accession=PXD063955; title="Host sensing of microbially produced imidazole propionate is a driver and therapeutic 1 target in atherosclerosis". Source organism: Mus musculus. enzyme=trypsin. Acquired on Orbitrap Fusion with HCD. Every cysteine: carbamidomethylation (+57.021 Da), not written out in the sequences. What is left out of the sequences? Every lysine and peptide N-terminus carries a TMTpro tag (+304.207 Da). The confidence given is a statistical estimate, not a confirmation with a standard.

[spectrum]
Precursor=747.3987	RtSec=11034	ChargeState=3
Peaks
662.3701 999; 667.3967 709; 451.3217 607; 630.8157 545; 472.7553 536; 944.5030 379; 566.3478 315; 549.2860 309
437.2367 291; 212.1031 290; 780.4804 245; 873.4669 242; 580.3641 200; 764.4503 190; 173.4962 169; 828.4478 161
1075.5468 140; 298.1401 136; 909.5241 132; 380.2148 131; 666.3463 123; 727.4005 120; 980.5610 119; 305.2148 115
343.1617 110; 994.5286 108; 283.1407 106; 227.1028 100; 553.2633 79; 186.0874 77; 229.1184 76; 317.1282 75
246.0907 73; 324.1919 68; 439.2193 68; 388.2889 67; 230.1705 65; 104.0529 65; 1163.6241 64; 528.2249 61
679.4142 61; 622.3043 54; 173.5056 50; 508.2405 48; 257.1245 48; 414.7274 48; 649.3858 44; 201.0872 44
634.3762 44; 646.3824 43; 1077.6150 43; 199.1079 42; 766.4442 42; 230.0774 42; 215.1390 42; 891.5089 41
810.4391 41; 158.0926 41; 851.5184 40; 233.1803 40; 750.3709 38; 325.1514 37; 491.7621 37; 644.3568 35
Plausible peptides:
#1 Q(+0.98)DLPNAMNAAEITDK: 0.98
Monoisotopic mass: 2239.1651 Da
Precursor error: +4.1 ppm
Matched intensity: 58%
Precursor neutral mass: 2239.174 Da
Annotation:
104.0529	immonium M
158.0926	int NA-CO
186.0874	int NA
201.0872	int AE
212.1031	int PN
215.1390	int IT
229.1184	int DL
246.0907	int MN
257.1245	int NAA
283.1407	int PNA
305.2148	whole tag
317.1282	int NAM
451.3217	y1
528.2249	int PNAMN
549.2860	b2
566.3478	y2
634.3762	a3
644.3568	b3-H2O
649.3858	y3-H2O
662.3701	b3
667.3967	y3
780.4804	y4
873.4669	b5
891.5089	y5-H2O
909.5241	y5
944.5030	b6
980.5610	y6
1075.5468	b7